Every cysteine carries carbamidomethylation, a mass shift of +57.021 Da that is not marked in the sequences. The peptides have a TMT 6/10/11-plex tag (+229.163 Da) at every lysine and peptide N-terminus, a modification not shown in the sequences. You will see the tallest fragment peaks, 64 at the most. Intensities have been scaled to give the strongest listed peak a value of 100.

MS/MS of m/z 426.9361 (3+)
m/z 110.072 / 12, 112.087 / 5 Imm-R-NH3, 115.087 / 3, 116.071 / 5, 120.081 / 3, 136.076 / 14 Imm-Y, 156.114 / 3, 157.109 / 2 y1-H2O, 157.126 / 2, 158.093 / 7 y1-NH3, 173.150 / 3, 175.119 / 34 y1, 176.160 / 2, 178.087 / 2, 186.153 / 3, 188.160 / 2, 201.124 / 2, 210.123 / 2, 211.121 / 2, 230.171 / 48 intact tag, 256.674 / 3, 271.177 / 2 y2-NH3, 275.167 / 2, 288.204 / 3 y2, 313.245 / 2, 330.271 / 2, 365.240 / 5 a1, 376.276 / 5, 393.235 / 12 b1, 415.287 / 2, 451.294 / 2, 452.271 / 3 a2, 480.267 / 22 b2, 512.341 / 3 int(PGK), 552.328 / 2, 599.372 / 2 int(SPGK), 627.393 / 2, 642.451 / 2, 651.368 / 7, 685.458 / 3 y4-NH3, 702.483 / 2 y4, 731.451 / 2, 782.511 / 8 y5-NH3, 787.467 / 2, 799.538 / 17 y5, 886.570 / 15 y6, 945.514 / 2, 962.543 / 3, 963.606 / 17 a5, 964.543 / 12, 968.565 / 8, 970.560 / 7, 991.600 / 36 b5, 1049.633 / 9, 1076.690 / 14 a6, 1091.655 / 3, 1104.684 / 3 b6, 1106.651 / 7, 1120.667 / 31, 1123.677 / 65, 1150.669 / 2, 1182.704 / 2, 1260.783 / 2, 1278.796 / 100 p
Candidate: YSPGKLR
How sure: 0.95
Other possibilities: nothing close
Modified residues: only the fixed ones
Formula: C53[13C]8H101N13[15N]2O14
Calculated monoisotopic mass: 1277.7862 Da
Bond coverage: 5 of 6
Source protein: Matrix-remodeling-associated protein 7 (MXRA7, P84157)
Organism: Homo sapiens
Measured neutral mass: 1277.786 Da

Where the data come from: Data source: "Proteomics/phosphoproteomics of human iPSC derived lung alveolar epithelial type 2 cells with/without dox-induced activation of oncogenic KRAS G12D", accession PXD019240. Sampled organism(s): Homo sapiens. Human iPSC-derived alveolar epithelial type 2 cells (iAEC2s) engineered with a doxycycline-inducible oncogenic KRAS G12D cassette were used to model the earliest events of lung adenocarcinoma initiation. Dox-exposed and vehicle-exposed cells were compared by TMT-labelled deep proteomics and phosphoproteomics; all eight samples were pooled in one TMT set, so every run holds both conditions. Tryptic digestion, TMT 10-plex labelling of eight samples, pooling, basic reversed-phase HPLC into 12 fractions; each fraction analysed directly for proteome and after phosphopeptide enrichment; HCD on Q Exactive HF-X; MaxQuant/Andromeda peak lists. The proteins were cleaved with trypsin. The spectra were recorded on Q Exactive HF-X. Multiply charged fragments may be listed at their singly charged m/z, since the data were charge-deconvoluted.